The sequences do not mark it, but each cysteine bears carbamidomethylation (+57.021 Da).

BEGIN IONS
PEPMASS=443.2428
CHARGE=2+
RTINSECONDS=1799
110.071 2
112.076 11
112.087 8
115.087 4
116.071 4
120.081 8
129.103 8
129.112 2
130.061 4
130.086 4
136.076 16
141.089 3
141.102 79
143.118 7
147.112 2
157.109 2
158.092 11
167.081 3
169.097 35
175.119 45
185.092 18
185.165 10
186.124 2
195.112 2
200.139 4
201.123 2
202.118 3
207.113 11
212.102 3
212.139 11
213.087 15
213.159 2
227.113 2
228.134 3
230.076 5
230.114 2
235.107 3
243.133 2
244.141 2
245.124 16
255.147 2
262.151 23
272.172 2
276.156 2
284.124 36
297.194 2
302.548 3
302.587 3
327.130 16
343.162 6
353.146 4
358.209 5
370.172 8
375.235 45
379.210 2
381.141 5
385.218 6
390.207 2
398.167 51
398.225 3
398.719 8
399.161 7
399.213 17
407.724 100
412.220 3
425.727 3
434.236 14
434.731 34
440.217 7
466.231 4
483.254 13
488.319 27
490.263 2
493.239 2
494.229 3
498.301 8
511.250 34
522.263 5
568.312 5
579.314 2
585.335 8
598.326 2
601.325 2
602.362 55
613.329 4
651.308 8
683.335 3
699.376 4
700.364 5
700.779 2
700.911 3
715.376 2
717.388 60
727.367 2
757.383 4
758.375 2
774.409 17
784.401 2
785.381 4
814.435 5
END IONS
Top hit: APNDLISR (likely, 75%)
Measured neutral mass: 884.471 Da
Peaks accounted for: [(112.087, "Imm-R-NH3"), (129.112, "Imm-R"), (141.102, "a2"), (157.109, "y1-H2O"), (158.092, "y1-NH3"), (169.097, "b2"), (175.119, "y1"), (201.123, "internal IS"), (212.102, "internal PN"), (230.076, "internal ND"), (244.141, "y2-H2O"), (245.124, "y2-NH3"), (255.147, "a3"), (262.151, "y2"), (327.130, "internal PND"), (343.162, "internal NDL"), (358.209, "y3-NH3"), (370.172, "a4"), (375.235, "y3"), (381.141, "b4-NH3"), (398.167, "b4"), (398.719, "y7-H2O++"), (399.213, "y7-NH3++"), (407.724, "y7++"), (434.236, "precursor-H2O++"), (434.731, "precursor-NH3++"), (440.217, "internal PNDL"), (483.254, "a5"), (488.319, "y4"), (493.239, "b5-H2O"), (494.229, "b5-NH3"), (511.250, "b5"), (585.335, "y5-H2O"), (699.376, "y6-H2O"), (700.364, "y6-NH3"), (717.388, "y6"), (814.435, "y7")]

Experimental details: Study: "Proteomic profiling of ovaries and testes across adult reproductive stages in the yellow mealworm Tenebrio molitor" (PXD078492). organism=Tenebrio molitor. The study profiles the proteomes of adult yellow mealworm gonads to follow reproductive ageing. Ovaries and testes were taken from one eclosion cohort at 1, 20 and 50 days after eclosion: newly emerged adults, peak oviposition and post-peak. Experimental condition: material: ovary; time: 1 days post-eclosion. Proteolytic enzyme: trypsin. Instrument and fragmentation method: Q Exactive HF, HCD.